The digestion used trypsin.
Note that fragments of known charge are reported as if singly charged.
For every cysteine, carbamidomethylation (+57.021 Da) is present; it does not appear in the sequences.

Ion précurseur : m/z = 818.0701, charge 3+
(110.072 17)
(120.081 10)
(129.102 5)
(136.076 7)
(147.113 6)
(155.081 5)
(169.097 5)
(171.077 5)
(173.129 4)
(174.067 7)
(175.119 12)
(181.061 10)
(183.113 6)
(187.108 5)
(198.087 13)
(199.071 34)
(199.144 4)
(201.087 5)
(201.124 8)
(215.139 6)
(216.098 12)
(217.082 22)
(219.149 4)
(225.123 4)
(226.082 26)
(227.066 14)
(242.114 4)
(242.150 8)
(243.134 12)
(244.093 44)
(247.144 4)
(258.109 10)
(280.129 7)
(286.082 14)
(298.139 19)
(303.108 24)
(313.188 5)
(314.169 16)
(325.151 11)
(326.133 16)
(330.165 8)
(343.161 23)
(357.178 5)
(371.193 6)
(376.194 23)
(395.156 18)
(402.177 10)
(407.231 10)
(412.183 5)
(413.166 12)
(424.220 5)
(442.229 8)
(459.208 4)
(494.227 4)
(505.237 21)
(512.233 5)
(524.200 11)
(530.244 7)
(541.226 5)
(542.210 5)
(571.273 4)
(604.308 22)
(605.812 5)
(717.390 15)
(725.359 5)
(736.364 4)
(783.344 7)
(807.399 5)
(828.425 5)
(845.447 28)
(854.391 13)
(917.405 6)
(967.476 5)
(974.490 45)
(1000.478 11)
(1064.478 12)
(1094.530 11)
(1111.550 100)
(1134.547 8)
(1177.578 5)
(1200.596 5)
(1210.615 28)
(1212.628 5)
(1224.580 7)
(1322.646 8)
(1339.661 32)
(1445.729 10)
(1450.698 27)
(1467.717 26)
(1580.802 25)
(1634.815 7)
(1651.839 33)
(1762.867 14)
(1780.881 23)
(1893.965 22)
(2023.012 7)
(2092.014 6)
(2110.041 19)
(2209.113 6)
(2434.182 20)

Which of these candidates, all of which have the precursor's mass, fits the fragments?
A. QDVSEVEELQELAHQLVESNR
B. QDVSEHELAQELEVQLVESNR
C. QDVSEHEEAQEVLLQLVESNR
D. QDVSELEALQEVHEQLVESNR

Choice D, QDVSELEALQEVHEQLVESNR.

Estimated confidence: 99%
Annotation:
| m/z | ion |
|---|---|
| 110.072 | immonium H |
| 169.097 | internal VS-H2O |
| 175.119 | y_1 |
| 187.108 | internal VS |
| 199.071 | internal SE-H2O |
| 201.087 | internal EA |
| 215.139 | internal EL-CO |
| 216.098 | a_2 |
| 217.082 | internal SE |
| 225.123 | internal EL-H2O |
| 226.082 | b_2-H2O |
| 227.066 | b_2-NH3 |
| 242.150 | internal LQ |
| 243.134 | internal EL |
| 244.093 | b_2 |
| 258.109 | internal QE |
| 313.188 | internal ALQ |
| 314.169 | internal LEA |
| 325.151 | b_3-H2O |
| 326.133 | b_3-NH3 |
| 330.165 | internal SEL |
| 343.161 | b_3 |
| 357.178 | internal QEV |
| 371.193 | internal LQE |
| 376.194 | y_3 |
| 412.183 | b_4-H2O |
| 413.166 | b_4-NH3 |
| 442.229 | internal EALQ |
| 459.208 | internal SELE |
| 505.237 | y_4 |
| 541.226 | b_5-H2O |
| 542.210 | b_5-NH3 |
| 604.308 | y_5 |
| 605.812 | y_10++ |
| 717.390 | y_6 |
| 725.359 | y_12-H2O++ |
| 828.425 | y_7-NH3 |
| 845.447 | y_7 |
| 854.391 | b_8-H2O |
| 967.476 | b_9-H2O |
| 974.490 | y_8 |
| 1094.530 | y_9-NH3 |
| 1111.550 | y_9 |
| 1210.615 | y_10 |
| 1224.580 | b_11-H2O |
| 1322.646 | y_11-NH3 |
| 1339.661 | y_11 |
| 1450.698 | y_12-NH3 |
| 1467.717 | y_12 |
| 1580.802 | y_13 |
| 1634.815 | y_14-NH3 |
| 1651.839 | y_14 |
| 1762.867 | y_15-H2O |
| 1780.881 | y_15 |
| 1893.965 | y_16 |
| 2023.012 | y_17 |
| 2092.014 | y_18-H2O |
| 2110.041 | y_18 |
| 2209.113 | y_19 |